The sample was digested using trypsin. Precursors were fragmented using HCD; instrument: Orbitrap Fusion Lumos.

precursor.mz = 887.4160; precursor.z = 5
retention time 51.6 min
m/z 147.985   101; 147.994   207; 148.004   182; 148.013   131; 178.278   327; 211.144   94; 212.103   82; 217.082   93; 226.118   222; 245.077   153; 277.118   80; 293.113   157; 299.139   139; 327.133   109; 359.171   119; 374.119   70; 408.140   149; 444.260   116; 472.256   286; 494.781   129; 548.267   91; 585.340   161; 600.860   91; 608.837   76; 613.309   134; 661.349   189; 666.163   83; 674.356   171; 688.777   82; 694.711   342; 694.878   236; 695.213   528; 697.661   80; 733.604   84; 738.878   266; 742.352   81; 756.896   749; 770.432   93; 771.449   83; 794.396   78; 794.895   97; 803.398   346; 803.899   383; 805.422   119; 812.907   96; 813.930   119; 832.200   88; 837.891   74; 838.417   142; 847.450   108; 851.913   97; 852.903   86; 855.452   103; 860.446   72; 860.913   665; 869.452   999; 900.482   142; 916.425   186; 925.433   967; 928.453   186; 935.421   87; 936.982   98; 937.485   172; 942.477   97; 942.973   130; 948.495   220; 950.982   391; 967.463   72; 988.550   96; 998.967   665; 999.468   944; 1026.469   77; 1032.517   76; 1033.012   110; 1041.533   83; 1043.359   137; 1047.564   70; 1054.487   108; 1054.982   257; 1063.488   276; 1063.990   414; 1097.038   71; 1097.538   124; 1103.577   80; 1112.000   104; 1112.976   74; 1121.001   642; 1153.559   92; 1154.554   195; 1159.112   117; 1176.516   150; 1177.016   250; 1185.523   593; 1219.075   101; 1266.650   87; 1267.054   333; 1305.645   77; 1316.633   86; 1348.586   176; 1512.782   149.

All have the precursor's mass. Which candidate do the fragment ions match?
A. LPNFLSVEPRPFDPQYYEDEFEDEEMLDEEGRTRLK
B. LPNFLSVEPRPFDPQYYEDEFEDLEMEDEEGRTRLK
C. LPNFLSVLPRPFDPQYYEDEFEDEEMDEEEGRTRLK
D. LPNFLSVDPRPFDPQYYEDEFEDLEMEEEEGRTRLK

(A)
Matched b and y ions: 28 for A, 26 for B, 6 for C and 6 for D.

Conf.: 95%
Peak labels:
m/z 988.550: y_8
m/z 494.781: y_8^2
m/z 1103.577: y_9
m/z 608.837: y_10^2
m/z 674.356: y_11^2
m/z 738.878: y_12^2
m/z 803.398: y_13^2
m/z 860.913: y_14^2
m/z 925.433: y_15^2
m/z 998.967: y_16^2
m/z 1063.488: y_17^2
m/z 1121.001: y_18^2
m/z 1185.523: y_19^2
m/z 1267.054: y_20^2
m/z 1348.586: y_21^2
m/z 211.144: b_2
m/z 472.256: b_4
m/z 585.340: b_5
m/z 900.482: b_8
m/z 1512.782: b_13
m/z 756.896: b_13^2
m/z 805.422: b_14^2
m/z 869.452: b_15^2
m/z 950.982: b_16^2
m/z 1032.517: b_17^2
m/z 1097.038: b_18^2
m/z 1154.554: b_19^2
m/z 1219.075: b_20^2
m/z 794.396: y_13-18^2
m/z 851.913: y_14-18^2
m/z 916.425: y_15-18^2
m/z 1054.487: y_17-18^2
m/z 1054.982: y_17-17^2
m/z 1112.000: y_18-18^2
m/z 1176.516: y_19-18^2
m/z 1177.016: y_19-17^2
m/z 860.446: b_15-18^2
m/z 942.477: b_16-17^2
m/z 444.260: a_4
m/z 212.103: internal PN
m/z 217.082: internal ED-28
m/z 226.118: internal PQ
m/z 245.077: internal ED
m/z 277.118: internal EF
m/z 293.113: internal YE
m/z 299.139: internal YY-28
m/z 327.133: internal YY
m/z 359.171: internal PNF
m/z 374.119: internal EDE
m/z 408.140: internal YED
m/z 613.309: internal PRPFD
m/z 794.895: y_13-18^2 M+1
m/z 803.899: y_13^2 M+1
m/z 942.973: b_16-17^2 M+1
m/z 999.468: y_16^2 M+1
m/z 1033.012: b_17^2 M+1
m/z 1063.990: y_17^2 M+1
m/z 1097.538: b_18^2 M+1